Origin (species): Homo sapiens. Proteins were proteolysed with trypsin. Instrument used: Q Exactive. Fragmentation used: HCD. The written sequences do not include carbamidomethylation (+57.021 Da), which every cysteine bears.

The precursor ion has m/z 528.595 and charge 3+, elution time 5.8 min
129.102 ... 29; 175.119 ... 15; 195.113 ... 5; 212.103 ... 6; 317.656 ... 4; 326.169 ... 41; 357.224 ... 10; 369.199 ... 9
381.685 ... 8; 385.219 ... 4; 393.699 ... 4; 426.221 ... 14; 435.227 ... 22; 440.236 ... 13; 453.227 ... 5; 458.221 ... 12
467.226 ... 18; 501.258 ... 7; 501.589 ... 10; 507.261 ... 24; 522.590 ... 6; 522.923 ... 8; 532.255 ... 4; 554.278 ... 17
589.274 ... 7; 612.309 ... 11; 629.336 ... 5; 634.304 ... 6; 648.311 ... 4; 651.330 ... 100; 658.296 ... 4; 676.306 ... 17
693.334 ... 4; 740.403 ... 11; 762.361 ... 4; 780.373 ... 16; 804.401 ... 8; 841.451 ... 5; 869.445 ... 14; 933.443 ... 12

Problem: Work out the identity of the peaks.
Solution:
  175.119 y1
  369.199 y3
  440.236 y4
  554.278 y5
  651.330 y6
  326.169 y6++
  780.373 y7
  385.219 b3
  532.255 b4
  589.274 b5
  676.306 b6
  804.401 b7
  933.443 b8
  467.226 b8++
  634.304 y6-NH3
  317.656 y6-NH3++
  762.361 y7-H2O
  381.685 y7-H2O++
  612.309 b6-CH4SO
  658.296 b6-H2O
  740.403 b7-CH4SO
  393.699 b7-H2O++
  869.445 b8-CH4SO
  458.221 b8-H2O++
  357.224 a3
  648.311 a6
  507.261 precursor-CH4SO+++
  522.590 precursor-H2O+++
  522.923 precursor-NH3+++
  212.103 int(PN)

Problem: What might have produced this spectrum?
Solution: REVM(ox)GSKEPNAGHR
Est. probability: 0.99
Close rivals: none in contention

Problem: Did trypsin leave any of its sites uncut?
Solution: 2, namely after R1 and K7.

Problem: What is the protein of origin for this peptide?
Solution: NAD-dependent protein deacylase sirtuin-5, mitochondrial (SIRT5, Q9NXA8), residues 106 to 119.

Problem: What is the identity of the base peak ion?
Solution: The m/z 651.330 peak is y6, meaning the last 6 residues (PNAGHR), charge 1+.

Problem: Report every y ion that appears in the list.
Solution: y1, y3, y4, y5, y6 and y7.